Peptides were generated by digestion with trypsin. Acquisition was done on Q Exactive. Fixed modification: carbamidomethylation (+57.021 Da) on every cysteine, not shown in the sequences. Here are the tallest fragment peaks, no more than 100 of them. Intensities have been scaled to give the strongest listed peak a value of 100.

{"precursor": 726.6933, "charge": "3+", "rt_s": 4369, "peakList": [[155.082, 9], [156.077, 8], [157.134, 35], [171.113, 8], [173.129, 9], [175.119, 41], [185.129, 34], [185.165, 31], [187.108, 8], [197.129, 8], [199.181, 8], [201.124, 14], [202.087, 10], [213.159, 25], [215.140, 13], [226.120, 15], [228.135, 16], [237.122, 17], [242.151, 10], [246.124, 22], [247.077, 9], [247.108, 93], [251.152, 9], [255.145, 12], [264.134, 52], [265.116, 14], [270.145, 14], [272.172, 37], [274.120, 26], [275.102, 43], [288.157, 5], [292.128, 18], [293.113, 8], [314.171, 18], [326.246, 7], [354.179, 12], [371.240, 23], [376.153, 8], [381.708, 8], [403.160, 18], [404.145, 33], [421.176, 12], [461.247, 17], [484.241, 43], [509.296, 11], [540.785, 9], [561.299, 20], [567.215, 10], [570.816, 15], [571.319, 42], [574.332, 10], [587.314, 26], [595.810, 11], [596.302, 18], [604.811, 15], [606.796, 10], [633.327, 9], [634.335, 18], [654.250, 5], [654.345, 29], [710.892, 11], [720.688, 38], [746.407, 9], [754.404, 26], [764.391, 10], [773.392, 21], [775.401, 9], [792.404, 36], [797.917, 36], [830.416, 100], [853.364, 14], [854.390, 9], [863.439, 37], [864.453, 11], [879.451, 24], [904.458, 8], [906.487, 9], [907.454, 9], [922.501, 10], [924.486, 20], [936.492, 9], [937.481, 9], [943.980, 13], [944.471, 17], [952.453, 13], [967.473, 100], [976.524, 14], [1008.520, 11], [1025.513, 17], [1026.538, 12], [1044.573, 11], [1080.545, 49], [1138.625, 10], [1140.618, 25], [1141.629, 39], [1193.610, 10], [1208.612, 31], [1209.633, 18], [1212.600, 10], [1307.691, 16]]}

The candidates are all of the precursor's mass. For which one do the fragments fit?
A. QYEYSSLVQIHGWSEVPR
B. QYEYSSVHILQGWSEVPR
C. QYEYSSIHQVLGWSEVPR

Answer: A (QYEYSSLVQIHGWSEVPR).

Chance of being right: 99%
Matched peaks:
- y1, 175.119
- y2, 272.172
- y3, 371.240
- y5, 587.314
- y6, 773.392
- y7, 830.416
- y8, 967.473
- y8^2+, 484.241
- y9, 1080.545
- y9^2+, 540.785
- y10, 1208.612
- y10^2+, 604.811
- y11, 1307.691
- y11^2+, 654.345
- y12^2+, 710.892
- y13^2+, 754.404
- y14^2+, 797.917
- y15^2+, 879.451
- y16^2+, 943.980
- y17^2+, 1025.513
- b2, 292.128
- b3, 421.176
- y2-17, 255.145
- y10-18^2+, 595.810
- y10-17^2+, 596.302
- b2-18, 274.120
- b2-17, 275.102
- b3-18, 403.160
- b3-17, 404.145
- b4-17, 567.215
- b7-18, 853.364
- b8-18, 952.453
- a2, 264.134
- p-18^3+, 720.688
- internal-SL-28, 173.129
- internal-LV-28, 185.165
- internal-VP, 197.129
- internal-SL, 201.124
- internal-LV, 213.159
- internal-VQ, 228.135
- internal-QI, 242.151
- internal-IH, 251.152
- internal-YE-28, 265.116
- internal-SSL-18, 270.145
- internal-SSL, 288.157
- internal-YE, 293.113